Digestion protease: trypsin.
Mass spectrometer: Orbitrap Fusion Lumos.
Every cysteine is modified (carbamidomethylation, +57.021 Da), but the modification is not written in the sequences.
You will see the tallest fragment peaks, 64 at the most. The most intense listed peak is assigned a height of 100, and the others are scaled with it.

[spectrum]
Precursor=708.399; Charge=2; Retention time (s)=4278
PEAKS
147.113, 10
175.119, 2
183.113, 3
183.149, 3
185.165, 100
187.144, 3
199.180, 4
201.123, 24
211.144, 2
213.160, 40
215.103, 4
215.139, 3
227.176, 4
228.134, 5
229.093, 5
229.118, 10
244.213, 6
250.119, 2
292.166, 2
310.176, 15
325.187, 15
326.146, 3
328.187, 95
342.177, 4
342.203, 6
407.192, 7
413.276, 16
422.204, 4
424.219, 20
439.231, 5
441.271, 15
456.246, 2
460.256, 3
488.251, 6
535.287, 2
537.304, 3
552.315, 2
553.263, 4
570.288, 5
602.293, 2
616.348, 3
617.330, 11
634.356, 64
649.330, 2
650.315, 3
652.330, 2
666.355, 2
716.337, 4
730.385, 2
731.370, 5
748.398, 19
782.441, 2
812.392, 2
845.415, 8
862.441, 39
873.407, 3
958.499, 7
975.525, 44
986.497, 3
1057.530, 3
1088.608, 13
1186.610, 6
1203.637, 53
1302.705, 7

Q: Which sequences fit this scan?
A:
- IVDILNNPLNYK, high

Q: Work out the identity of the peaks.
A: 147.113 y(1)+, 183.149 int. PL-CO, 185.165 a(2)+, 199.180 int. IL-CO, 201.123 int. DI-CO, 211.144 int. PL, 213.160 b(2)+, 215.103 int. VD, 227.176 int. IL, 228.134 int. LN, 229.093 int. NN, 229.118 int. DI, 292.166 y(2)-H2O+, 310.176 y(2)+, 325.187 int. NPL, 326.146 int. NNP, 328.187 b(3)+, 342.177 int. LNN, 342.203 int. DIL, 407.192 y(3)-NH3+, 413.276 a(4)+, 424.219 y(3)+, 439.231 int. LNNP, 441.271 b(4)+, 456.246 int. DILN, 488.251 int. PLNY, 537.304 y(4)+, 617.330 y(5)-NH3+, 634.356 y(5)+, 731.370 y(6)-NH3+, 748.398 y(6)+, 782.441 b(7)+, 845.415 y(7)-NH3+, 862.441 y(7)+, 958.499 y(8)-NH3+, 975.525 y(8)+, 1088.608 y(9)+, 1186.610 y(10)-NH3+, 1203.637 y(10)+, 1302.705 y(11)+